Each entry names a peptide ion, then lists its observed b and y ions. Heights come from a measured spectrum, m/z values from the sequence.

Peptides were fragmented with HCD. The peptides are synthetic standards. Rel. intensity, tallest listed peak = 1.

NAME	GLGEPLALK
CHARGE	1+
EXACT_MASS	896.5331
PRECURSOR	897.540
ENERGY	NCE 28
m/z (Th)	Abund	label
147.11	0.02	y_1
171.11	0.02	b_2
228.13	0.03	b_3
260.20	0.05	y_2
331.23	0.18	y_3
357.18	0.08	b_4
444.32	0.02	y_4
454.23	0.05	b_5
541.37	1.00	y_5
567.31	0.11	b_6
638.35	0.44	b_7
670.41	0.04	y_6
727.43	0.17	y_7
751.43	0.31	b_8
840.52	0.02	y_8

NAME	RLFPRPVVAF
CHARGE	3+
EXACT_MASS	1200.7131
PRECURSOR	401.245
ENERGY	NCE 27
m/z (Th)	Abund	label
166.09	0.77	y_1
237.12	0.11	y_2
270.19	0.01	b_2
335.71	0.04	b_5++
344.71	0.13	y_6++
384.24	0.01	b_6++
417.26	0.02	b_3
433.77	0.28	b_7++
483.31	0.66	b_8++
518.82	1.00	b_9++
688.41	0.04	y_6
965.60	0.01	b_8

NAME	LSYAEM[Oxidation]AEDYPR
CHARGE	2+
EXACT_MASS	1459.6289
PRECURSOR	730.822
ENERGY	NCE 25
m/z (Th)	Abund	label
175.12	0.05	y_1
201.12	0.20	b_2
272.17	0.56	y_2
364.19	0.23	b_3
435.24	0.46	y_3
449.19	0.04	y_7++
513.71	0.13	y_8++
549.23	0.16	y_9++
550.26	0.27	y_4
564.27	0.10	b_5
630.76	1.00	y_10++
674.28	0.23	y_11++
679.30	0.36	y_5
711.30	0.07	b_6
750.34	0.56	y_6
782.34	0.06	b_7
897.38	0.56	y_7
911.38	0.04	b_8
1026.41	0.78	b_9
1026.42	0.78	y_8
1097.46	0.61	y_9
1189.47	0.05	b_10
1260.52	0.18	y_10
1286.52	0.01	b_11
1347.55	0.08	y_11